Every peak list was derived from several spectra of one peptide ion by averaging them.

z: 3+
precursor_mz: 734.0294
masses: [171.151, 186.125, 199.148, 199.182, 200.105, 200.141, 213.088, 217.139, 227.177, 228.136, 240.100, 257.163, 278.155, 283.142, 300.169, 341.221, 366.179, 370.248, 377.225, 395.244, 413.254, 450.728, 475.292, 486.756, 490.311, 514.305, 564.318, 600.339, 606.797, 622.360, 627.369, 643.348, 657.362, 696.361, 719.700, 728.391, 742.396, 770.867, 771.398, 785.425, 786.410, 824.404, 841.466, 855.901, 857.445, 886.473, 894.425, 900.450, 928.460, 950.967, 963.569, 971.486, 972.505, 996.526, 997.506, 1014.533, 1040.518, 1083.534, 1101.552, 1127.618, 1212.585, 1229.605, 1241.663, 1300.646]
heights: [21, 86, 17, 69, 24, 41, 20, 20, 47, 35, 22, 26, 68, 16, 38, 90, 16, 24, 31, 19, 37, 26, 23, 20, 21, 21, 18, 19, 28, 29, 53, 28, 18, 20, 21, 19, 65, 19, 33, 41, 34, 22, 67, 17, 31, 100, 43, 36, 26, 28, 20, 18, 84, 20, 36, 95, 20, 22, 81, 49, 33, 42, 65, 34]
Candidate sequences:
#1 [+43.0058]-AGKITEQEAQEMVDHLVMK [99%]
Mods: carbamylation on the N-terminus; Molecular formula: C92H154N26O32S2; Share of listed intensity explained: 50%; Bond coverage: 15 of 18; Protein match: Formate acetyltransferase 1 (pflB, P09373); Organism: Escherichia coli
Marked peaks: 186.125 internal GK | 200.105 internal AQ | 278.155 y_2 | 283.142 b_3-NH3 | 300.169 b_3 | 366.179 internal DHL | 377.225 y_3 | 395.244 b_4-H2O | 413.254 b_4 | 450.728 b_8++ | 486.756 y_8++ | 490.311 y_4 | 514.305 b_5 | 606.797 y_10-NH3++ | 627.369 y_5 | 643.348 b_6 | 742.396 y_6 | 770.867 y_13-NH3++ | 771.398 b_7 | 841.466 y_7 | 855.901 b_15++ | 894.425 y_15++ | 900.450 b_8 | 950.967 y_16++ | 971.486 b_9 | 972.505 y_8 | 1083.534 y_9-H2O | 1101.552 y_9 | 1212.585 y_10-NH3 | 1229.605 y_10 | 1300.646 y_11

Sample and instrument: Species of origin: Escherichia coli. Fragmentation was done with HCD.